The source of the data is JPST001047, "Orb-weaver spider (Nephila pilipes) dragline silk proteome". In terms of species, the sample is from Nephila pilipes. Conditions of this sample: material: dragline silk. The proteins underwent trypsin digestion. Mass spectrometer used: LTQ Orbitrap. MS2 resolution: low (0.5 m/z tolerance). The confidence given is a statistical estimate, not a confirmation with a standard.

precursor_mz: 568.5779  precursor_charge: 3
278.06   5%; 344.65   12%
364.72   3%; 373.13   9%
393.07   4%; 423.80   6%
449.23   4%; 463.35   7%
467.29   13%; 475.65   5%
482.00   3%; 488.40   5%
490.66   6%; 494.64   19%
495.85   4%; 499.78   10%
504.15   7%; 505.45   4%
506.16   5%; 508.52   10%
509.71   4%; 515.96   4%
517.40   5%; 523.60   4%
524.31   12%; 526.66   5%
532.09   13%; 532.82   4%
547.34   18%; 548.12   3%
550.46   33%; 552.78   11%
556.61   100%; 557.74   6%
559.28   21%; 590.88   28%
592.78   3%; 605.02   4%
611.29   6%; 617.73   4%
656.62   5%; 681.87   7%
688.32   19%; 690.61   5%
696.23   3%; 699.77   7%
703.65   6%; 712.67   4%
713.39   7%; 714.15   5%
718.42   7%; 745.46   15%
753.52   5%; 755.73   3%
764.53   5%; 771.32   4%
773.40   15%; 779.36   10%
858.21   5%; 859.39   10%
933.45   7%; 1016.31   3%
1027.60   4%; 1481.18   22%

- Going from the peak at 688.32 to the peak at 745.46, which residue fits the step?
  Taking the difference yields 57.14, in agreement with glycine (G), residue mass 57.02.

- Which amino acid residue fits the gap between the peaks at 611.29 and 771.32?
  The distance between the peaks is 160.03, which fits the residue mass of cysteine (C) with carbamidomethylation, 160.03.

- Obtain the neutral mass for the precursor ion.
  It is 1702.712 Da, since (m/z − 1.00728) × 3 gives that value.

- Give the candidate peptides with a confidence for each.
  ASFSMSC[+57.0215]STGPQGQMK [99%]

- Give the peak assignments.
  y4+ 463.35, y6+ 688.32, y6++ 344.65, y7+ 745.46, y7++ 373.13, y8++ 423.80, y9+ 933.45, y9++ 467.29, y10++ 547.34, y11++ 590.88, y13++ 699.77, y14++ 773.40, b5+ 524.31, b6+ 611.29, b7+ 771.32, b10+ 1016.31, b10++ 508.52, b15++ 779.36, b10-H2O++ 499.78

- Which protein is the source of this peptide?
  Uncharacterized protein (NCL1_55217, A0A8X6NGN0), residues 75 to 90.